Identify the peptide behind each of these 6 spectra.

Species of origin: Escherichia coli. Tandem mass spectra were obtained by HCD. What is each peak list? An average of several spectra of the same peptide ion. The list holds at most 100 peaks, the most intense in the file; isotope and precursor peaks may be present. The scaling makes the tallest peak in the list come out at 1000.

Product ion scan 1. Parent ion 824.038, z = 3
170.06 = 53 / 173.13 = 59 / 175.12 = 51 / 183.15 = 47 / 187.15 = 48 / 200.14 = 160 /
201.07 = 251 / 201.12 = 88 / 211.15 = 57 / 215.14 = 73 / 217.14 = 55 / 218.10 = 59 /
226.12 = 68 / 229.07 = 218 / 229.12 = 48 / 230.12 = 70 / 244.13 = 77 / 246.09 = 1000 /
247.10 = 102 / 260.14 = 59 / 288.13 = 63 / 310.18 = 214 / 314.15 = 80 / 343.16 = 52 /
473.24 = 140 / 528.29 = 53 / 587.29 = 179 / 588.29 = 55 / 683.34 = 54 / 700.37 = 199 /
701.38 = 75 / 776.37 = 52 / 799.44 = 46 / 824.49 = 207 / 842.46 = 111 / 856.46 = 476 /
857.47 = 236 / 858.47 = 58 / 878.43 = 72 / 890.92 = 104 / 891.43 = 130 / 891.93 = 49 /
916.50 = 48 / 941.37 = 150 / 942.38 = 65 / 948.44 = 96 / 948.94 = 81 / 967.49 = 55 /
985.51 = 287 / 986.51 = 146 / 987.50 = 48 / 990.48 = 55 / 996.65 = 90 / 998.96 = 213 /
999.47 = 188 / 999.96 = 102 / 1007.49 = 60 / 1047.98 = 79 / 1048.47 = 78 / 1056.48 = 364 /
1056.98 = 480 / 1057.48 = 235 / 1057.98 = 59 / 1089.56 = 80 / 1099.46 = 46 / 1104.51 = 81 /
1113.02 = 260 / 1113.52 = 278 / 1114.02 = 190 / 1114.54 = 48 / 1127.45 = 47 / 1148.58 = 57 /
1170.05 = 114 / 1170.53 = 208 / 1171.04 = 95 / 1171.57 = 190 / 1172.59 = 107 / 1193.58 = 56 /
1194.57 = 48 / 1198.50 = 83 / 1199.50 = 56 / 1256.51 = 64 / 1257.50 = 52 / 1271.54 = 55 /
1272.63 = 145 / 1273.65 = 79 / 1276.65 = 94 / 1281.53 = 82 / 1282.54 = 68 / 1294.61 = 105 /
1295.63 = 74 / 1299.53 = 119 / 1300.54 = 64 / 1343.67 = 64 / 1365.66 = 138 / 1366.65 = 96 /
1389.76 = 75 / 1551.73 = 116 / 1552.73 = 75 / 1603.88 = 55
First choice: MNIDTDTQWATWEGVLNYYK with a sodium ion in place of a proton (+21.982 Da) (unlocalised)
Reliability: confident
Next best: none close
Taxon: Escherichia coli
Annotated peaks: 246.09 (b2), 1056.98 (y17++ M+1), 856.46 (y7), 1056.48 (y17++), 1113.52 (y18++ M+1), 1113.02 (y18++), 857.47 (y7 M+1), 1057.48 (y17++ M+2), 229.07 (b2-NH3), 310.18 (y2), 998.96 (y16++), 700.37 (y5), 1114.02 (y18++ M+2), 999.47 (y16++ M+1), 587.29 (y4), 473.24 (y3), 1365.66 (y11), 891.43 (y14++ M+1), 1551.73 (y12), 1170.05 (y19++), 1294.61 (y10), 890.92 (y14++), 247.10 (b2 M+1), 999.96 (y16++ M+2), 948.44 (y15++), 1366.65 (y11 M+1), 201.12 (internal ID-CO), 1104.51 (y18-NH3++), 948.94 (y15++ M+1), 1047.98 (y17-NH3++), 1048.47 (y17-NH3++ M+1), 1552.73 (y12 M+1), 701.38 (y5 M+1), 1295.63 (y10 M+1), 230.12 (internal TQ), 288.13 (internal TW), 1007.49 (y8), 260.14 (internal TW-CO), 1057.98 (y17++ M+3), 218.10 (a2), 858.47 (y7 M+2), 1193.58 (y9), 588.29 (y4 M+1), 683.34 (y11++), 776.37 (y12++), 343.16 (internal NID), 891.93 (y14++ M+2), 1194.57 (y9 M+1), 229.12 (internal ID), 799.44 (y6)

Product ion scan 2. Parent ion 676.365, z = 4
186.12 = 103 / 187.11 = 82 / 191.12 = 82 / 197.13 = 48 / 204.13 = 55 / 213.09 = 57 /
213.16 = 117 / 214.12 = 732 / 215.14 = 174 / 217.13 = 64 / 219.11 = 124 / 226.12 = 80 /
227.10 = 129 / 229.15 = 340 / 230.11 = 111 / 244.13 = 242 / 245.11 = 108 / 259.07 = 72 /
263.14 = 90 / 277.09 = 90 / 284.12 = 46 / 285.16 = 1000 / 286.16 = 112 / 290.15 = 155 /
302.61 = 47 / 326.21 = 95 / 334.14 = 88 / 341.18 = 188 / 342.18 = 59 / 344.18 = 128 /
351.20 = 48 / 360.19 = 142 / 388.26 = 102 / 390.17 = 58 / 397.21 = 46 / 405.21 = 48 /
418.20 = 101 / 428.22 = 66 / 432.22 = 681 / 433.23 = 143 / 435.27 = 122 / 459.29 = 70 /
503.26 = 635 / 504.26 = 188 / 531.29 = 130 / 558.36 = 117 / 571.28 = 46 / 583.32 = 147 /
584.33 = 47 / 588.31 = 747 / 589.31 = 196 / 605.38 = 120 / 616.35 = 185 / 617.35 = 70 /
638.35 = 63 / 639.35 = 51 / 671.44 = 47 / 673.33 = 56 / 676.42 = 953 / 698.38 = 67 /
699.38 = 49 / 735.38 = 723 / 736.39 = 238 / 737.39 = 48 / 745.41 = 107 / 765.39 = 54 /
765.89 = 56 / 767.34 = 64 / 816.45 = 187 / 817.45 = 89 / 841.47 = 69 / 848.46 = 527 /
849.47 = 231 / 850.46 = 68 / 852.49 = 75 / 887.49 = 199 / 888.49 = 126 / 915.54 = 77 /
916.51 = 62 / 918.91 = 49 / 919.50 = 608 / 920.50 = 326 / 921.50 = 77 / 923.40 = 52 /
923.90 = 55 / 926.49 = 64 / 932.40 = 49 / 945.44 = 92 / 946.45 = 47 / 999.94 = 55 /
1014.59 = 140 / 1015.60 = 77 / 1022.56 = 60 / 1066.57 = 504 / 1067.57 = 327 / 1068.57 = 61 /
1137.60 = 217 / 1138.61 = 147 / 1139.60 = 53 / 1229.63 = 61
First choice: EM[Oxidation]LPIVDKPMIQ[Deamidated]YIVDEIVAAGIK
Reliability: probable
Next best: none close
Molecular formula: C123H204N26O37S2 | Calculated monoisotopic mass: 2701.4322 Da | Cleavages seen: 8 of 23 | Taxon: Escherichia coli
Annotated peaks: 1014.59 (y10), 558.36 (y6), 388.26 (y4), 277.09 (b2), 1015.60 (y10 M+1), 259.07 (b2-H2O), 459.29 (y5), 390.17 (b3), 213.09 (b2-CH4SO), 699.38 (b6), 671.44 (y7)

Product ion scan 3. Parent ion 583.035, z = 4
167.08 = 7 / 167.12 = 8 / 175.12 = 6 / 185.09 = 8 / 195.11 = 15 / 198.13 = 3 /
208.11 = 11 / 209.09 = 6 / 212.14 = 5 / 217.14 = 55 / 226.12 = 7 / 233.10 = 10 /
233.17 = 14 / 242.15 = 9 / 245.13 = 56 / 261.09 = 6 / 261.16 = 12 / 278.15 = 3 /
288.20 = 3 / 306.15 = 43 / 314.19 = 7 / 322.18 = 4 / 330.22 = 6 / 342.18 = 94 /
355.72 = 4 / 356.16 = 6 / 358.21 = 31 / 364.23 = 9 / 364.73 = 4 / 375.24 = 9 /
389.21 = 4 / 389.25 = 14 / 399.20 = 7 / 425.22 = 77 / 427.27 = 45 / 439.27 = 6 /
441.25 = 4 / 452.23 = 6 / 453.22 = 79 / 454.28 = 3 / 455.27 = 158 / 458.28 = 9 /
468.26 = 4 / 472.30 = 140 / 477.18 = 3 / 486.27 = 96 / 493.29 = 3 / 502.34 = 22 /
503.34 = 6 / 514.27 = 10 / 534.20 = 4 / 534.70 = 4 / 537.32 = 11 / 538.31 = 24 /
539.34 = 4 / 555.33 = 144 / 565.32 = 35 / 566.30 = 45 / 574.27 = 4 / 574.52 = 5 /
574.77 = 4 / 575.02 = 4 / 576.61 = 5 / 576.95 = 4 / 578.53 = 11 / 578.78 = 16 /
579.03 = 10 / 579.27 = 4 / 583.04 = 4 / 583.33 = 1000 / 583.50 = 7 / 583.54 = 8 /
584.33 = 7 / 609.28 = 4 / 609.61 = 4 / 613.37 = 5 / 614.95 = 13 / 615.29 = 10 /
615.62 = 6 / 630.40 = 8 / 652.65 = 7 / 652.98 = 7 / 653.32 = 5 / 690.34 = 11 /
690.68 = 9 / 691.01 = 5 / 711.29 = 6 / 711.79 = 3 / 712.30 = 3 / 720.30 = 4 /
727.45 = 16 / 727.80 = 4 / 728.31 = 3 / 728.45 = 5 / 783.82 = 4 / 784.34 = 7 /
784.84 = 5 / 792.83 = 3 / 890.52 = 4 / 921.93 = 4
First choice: EMLLDAM[Oxidation]ENPEKYPQLTIR and a sodium ion in place of a proton (+21.982 Da), position not fixed by the fragments
Reliability: probable
Next best: none close
Taxon: Escherichia coli
Annotated peaks: 502.34 (y4), 727.45 (y6), 578.78 (p-NH3++++), 389.25 (y3), 614.95 (y15+++), 578.53 (p-H2O++++), 690.34 (y17+++), 615.29 (y15+++ M+1), 233.10 (a2), 579.03 (p-NH3++++ M+1), 364.23 (y6++), 690.68 (y17+++ M+1), 630.40 (y5), 652.65 (y16+++), 652.98 (y16+++ M+1), 175.12 (y1), 356.16 (b3-H2O), 711.29 (b12-H2O++), 615.62 (y15+++ M+2), 503.34 (y4 M+1), 261.09 (b2), 613.37 (y5-NH3), 576.61 (y14+++), 653.32 (y16+++ M+2), 728.45 (y6 M+1), 691.01 (y17+++ M+2), 579.27 (p-NH3++++ M+2), 576.95 (y14+++ M+1), 890.52 (y7), 583.04 (p++++), 720.30 (b12++), 921.93 (y15++), 364.73 (y6++ M+1), 355.72 (y6-NH3++), 711.79 (b12-H2O++ M+1), 712.30 (b12-H2O++ M+2), 792.83 (b13-H2O++), 288.20 (y2)

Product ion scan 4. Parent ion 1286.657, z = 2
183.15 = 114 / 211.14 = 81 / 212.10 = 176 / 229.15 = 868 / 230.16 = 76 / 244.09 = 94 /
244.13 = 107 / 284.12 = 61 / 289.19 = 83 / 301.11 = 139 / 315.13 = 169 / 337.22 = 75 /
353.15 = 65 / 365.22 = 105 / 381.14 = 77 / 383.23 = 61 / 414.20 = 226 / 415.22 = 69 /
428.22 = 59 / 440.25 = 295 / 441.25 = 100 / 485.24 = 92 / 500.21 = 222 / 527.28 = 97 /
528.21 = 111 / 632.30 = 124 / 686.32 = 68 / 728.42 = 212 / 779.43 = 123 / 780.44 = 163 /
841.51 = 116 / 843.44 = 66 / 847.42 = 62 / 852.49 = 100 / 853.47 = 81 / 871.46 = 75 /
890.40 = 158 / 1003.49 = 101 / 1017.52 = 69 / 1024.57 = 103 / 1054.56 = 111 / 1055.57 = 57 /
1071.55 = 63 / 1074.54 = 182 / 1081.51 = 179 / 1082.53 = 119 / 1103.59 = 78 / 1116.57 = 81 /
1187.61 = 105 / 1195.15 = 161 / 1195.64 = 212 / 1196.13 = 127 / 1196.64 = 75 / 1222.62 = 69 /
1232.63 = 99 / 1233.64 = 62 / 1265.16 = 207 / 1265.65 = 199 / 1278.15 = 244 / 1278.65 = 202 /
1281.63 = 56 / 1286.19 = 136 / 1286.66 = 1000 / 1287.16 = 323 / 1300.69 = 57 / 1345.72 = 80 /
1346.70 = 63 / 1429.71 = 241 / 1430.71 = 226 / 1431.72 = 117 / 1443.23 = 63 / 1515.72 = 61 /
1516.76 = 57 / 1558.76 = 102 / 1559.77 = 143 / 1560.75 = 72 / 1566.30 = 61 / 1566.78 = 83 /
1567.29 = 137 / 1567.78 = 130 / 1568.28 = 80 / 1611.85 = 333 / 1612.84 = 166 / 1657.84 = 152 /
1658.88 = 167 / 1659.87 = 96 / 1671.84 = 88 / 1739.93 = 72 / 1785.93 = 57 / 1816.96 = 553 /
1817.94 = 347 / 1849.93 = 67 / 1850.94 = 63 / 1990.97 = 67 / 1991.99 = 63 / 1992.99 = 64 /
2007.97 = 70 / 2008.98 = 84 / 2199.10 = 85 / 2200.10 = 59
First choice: [Carbamyl]-GAELANSFKPDVIIALGGGSPMDAAK
Reliability: confident
Next best: none close
Molecular formula: C112H182N30O37S | Calculated monoisotopic mass: 2571.3003 Da | Cleavages seen: 13 of 25 | Taxon: Escherichia coli
Annotated peaks: 1286.66 (p++), 1611.85 (y17), 1287.16 (p++ M+1), 440.25 (internal KPDV), 1278.15 (p-NH3++), 414.20 (b4), 1278.65 (p-NH3++ M+1), 1074.54 (y12), 1612.84 (y17 M+1), 890.40 (y10), 301.11 (b3), 632.30 (y6), 1187.61 (y13), 1003.49 (y11), 441.25 (internal KPDV M+1), 485.24 (b5), 289.19 (y3), 1739.93 (b17), 686.32 (b7), 1071.55 (y22-NH3++), 428.22 (internal ELAN), 1300.69 (y14)

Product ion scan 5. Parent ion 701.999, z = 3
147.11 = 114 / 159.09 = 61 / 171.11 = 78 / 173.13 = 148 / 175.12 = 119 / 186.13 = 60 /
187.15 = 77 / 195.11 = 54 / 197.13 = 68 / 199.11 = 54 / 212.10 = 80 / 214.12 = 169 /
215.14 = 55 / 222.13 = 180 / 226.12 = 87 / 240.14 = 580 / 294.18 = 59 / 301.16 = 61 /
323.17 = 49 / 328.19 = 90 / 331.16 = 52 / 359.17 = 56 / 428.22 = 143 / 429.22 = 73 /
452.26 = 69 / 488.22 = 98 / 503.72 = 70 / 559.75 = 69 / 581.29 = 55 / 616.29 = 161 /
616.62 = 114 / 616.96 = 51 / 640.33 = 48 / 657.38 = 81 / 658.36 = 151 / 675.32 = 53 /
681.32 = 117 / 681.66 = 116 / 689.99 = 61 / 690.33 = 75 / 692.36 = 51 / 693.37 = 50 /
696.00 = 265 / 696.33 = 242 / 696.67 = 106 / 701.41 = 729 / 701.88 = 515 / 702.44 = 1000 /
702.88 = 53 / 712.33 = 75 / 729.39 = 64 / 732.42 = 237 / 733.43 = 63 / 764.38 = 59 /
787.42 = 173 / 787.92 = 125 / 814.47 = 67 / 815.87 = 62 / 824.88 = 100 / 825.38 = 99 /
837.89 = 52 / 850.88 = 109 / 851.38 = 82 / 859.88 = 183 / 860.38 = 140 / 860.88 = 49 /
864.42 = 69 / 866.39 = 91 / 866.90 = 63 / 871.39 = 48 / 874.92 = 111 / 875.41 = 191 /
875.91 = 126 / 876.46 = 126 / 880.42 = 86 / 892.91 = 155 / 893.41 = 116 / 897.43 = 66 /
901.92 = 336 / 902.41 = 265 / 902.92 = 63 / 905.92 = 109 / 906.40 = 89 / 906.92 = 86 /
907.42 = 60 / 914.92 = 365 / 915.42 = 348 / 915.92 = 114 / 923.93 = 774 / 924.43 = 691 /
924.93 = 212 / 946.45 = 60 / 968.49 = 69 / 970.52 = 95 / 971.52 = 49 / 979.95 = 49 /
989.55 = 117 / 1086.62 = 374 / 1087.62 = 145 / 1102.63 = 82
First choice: EKPTWLEVDAGKMEGTFK with a potassium ion in place of a proton (+37.956 Da) (unlocalised)
Reliability: confident
Next best: none close
Taxon: Escherichia coli
Annotated peaks: 923.93 (y16++), 924.43 (y16++ M+1), 240.14 (b2-H2O), 914.92 (y16-H2O++), 915.42 (y16-H2O++ M+1), 696.00 (p-H2O+++), 696.33 (p-H2O+++ M+1), 924.93 (y16++ M+2), 875.41 (y15++), 616.29 (y16+++), 875.91 (y15++ M+1), 147.11 (y1), 915.92 (y16-H2O++ M+2), 616.62 (y16+++ M+1), 905.92 (b16++), 696.67 (p-H2O+++ M+2), 824.88 (y14++), 825.38 (y14++ M+1), 866.39 (y15-H2O++), 880.42 (y8-NH3), 712.33 (y6), 559.75 (b9-H2O++), 968.49 (y9), 452.26 (y4), 897.43 (y8), 866.90 (y15-H2O++ M+1), 815.87 (y14-H2O++), 159.09 (immonium W), 294.18 (y2), 581.29 (y5), 675.32 (y12++), 616.96 (y16+++ M+2)

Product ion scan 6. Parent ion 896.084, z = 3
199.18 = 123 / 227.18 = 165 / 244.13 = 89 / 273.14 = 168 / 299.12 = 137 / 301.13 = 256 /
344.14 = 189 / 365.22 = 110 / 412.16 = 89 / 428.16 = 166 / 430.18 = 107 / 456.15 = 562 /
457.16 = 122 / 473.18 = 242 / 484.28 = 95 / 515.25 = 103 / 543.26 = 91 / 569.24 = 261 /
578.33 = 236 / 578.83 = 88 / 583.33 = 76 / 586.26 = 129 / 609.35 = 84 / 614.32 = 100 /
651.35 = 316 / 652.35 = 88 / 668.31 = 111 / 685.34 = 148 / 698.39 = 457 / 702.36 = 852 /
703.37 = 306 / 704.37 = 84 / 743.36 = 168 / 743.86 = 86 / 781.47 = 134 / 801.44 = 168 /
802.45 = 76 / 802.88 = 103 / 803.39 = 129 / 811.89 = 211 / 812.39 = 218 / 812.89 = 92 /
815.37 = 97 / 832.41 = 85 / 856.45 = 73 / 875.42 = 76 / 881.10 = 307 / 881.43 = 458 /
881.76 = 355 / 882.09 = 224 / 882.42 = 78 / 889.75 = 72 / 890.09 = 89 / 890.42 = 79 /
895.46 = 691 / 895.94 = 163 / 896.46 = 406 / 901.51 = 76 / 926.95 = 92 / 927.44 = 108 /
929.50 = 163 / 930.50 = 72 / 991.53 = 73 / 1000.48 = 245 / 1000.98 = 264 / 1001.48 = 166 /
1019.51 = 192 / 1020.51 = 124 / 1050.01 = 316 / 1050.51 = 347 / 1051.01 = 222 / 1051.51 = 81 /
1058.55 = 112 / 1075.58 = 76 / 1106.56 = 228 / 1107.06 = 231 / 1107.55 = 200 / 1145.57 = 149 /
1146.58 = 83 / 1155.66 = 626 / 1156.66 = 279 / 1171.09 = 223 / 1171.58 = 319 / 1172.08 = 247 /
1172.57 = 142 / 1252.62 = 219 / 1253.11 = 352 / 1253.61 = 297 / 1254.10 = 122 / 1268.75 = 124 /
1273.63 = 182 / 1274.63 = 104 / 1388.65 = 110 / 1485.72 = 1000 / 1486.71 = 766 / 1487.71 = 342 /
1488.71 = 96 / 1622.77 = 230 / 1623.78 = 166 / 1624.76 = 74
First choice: HY[Nitro]EIVFMVHPDQSEQVPGMIER
Reliability: confident
Next best: none close
Molecular formula: C117H176N32O37S2 | Calculated monoisotopic mass: 2685.2316 Da | Cleavages seen: 14 of 21 | Taxon: Escherichia coli
Annotated peaks: 1485.72 (y13), 702.36 (y6), 1486.71 (y13 M+1), 1050.51 (y18++ M+1), 1487.71 (y13 M+2), 1171.58 (y20++ M+1), 1050.01 (y18++), 703.37 (y6 M+1), 1000.98 (y17++ M+1), 1172.08 (y20++ M+2), 1000.48 (y17++), 1107.06 (y19++ M+1), 1622.77 (y14), 1106.56 (y19++), 1171.09 (y20++), 1051.01 (y18++ M+2), 812.39 (y14++ M+1), 811.89 (y14++), 1107.55 (y19++ M+2), 1273.63 (y11), 743.36 (y13++), 801.44 (y7), 1623.78 (y14 M+1), 1001.48 (y17++ M+2), 929.50 (y8), 1145.57 (y10), 685.34 (y6-NH3), 1172.57 (y20++ M+3), 803.39 (y14-NH3++), 1058.55 (y9), 1388.65 (y12), 927.44 (y16++ M+1), 1274.63 (y11 M+1), 802.88 (y14-H2O++), 515.25 (internal FMVH), 1488.71 (y13 M+3), 926.95 (y16++), 812.89 (y14++ M+2), 743.86 (y13++ M+1), 704.37 (y6 M+2), 1146.58 (y10 M+1), 1051.51 (y18++ M+3), 802.45 (y7 M+1), 1624.76 (y14 M+2), 930.50 (y8 M+1)